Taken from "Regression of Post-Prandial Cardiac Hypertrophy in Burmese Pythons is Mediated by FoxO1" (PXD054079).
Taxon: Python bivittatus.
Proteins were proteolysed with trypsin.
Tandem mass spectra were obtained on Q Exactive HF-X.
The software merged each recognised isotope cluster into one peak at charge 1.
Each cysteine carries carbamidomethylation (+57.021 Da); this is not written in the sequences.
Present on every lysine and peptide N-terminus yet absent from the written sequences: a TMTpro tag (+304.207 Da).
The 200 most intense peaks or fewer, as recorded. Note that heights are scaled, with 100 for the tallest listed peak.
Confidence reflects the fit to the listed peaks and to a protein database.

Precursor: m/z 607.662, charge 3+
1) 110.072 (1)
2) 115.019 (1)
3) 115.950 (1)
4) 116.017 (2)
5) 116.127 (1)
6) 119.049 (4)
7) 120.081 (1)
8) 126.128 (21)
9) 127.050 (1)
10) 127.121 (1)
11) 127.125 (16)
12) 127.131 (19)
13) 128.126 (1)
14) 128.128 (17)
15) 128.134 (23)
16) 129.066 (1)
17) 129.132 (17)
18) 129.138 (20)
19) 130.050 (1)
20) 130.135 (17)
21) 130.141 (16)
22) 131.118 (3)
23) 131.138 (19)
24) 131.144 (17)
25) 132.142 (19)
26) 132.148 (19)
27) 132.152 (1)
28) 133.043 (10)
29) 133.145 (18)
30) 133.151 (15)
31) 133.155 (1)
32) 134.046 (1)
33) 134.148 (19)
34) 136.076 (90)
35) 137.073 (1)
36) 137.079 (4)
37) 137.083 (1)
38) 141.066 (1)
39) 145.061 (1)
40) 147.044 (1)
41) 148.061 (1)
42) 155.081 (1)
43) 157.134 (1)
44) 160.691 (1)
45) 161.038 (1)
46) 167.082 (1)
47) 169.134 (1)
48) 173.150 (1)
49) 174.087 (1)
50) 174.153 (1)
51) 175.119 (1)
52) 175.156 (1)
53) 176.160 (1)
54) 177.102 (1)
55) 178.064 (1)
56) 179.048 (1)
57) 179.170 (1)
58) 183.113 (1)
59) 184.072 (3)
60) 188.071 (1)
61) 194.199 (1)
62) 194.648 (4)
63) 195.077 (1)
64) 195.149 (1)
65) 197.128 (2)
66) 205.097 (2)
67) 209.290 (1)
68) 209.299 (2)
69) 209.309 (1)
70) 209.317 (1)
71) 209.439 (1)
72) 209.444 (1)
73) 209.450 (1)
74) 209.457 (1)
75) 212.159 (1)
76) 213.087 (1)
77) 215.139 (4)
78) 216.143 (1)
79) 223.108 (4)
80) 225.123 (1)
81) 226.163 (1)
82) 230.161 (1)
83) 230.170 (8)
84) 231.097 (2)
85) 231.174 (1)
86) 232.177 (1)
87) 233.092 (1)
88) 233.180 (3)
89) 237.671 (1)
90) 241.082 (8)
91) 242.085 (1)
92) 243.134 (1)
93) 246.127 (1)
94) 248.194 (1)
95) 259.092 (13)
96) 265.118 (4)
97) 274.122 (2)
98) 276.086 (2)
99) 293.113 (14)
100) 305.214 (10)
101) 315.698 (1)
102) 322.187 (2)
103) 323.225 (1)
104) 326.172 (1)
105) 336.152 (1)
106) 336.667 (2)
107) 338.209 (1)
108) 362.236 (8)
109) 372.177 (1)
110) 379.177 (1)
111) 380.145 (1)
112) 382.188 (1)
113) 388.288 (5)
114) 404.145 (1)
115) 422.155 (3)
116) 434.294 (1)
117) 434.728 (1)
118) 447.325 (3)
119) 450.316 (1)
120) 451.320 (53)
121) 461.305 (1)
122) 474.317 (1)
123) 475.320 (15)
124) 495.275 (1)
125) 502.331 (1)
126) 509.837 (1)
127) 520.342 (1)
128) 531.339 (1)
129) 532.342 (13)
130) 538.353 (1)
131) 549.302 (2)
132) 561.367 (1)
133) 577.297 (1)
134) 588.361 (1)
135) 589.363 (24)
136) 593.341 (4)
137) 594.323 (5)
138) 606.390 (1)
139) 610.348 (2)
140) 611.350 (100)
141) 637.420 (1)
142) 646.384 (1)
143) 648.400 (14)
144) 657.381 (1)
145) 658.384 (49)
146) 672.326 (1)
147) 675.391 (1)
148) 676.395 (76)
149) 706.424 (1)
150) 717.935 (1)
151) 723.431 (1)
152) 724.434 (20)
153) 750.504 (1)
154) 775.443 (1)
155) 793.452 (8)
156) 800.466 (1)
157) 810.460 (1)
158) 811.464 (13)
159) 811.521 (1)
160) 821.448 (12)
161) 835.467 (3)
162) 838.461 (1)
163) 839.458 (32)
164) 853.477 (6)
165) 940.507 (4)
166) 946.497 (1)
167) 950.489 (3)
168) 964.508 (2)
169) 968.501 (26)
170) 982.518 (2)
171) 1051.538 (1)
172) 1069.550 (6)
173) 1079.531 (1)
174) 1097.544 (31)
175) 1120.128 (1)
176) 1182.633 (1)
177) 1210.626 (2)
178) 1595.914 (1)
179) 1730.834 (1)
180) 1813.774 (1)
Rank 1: GLGGSYEELCK
Confidence: 99%
PTMs: only the fixed ones | Formula: C67[13C]14H131N15[15N]4O25S | Calculated mass: 1819.9635 Da | Matched intensity: 90% | Cleavages seen: 10 of 10 | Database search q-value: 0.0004 | From protein: Long-chain-fatty-acid--CoA ligase (ACSL1, A0A9F2QTX3) | Location: 616-626 | Organism: Python bivittatus | Observed mass: 1819.964 Da
Ion assignments: y1 at 451.320 | y1²⁺ at 226.163 | y2 at 611.350 | y3 at 724.434 | y4 at 853.477 | y5 at 982.518 | b1 at 362.236 | b2 at 475.320 | b3 at 532.342 | b4 at 589.363 | b5 at 676.395 | b6 at 839.458 | b7 at 968.501 | b8 at 1097.544 | b9 at 1210.626 | y1-NH3 at 434.294 | y2-H2O at 593.341 | y2-NH3 at 594.323 | y3-H2O at 706.424 | y4-H2O at 835.467 | y5-H2O at 964.508 | b5-H2O at 658.384 | b6-H2O at 821.448 | b7-H2O at 950.489 | b8-H2O at 1079.531 | a2 at 447.325 | a4 at 561.367 | a5 at 648.400 | a6 at 811.464 | a7 at 940.507 | a8 at 1069.550 | a9 at 1182.633 | GS-H2O internal at 127.050 | GS internal at 145.061 | EL-CO internal at 215.139 | EL-H2O internal at 225.123 | EE-CO internal at 231.097 | EE-H2O internal at 241.082 | EL internal at 243.134 | LC-CO internal at 246.127 | EE internal at 259.092 | YE-CO internal at 265.118 | LC internal at 274.122 | YE internal at 293.113 | EEL internal at 372.177 | SYE internal at 380.145 | YEE-H2O internal at 404.145 | YEE internal at 422.155 | Imm-C(cam) at 133.043 | Imm-Y at 136.076 | whole tag at 305.214 | reporter ion at 126.128 | reporter ion at 127.121 | reporter ion at 127.125 | reporter ion at 127.131 | reporter ion at 128.126 | reporter ion at 128.128 | reporter ion at 128.134 | reporter ion at 129.132 | reporter ion at 129.138 | reporter ion at 130.135 | reporter ion at 130.141 | reporter ion at 131.138 | reporter ion at 131.144 | reporter ion at 132.142 | reporter ion at 132.148 | reporter ion at 132.152 | reporter ion at 133.145 | reporter ion at 133.151 | reporter ion at 133.155 | reporter ion at 134.148 | Imm-Y isotope at 137.079 | EL-CO internal isotope at 216.143 | EE-H2O internal isotope at 242.085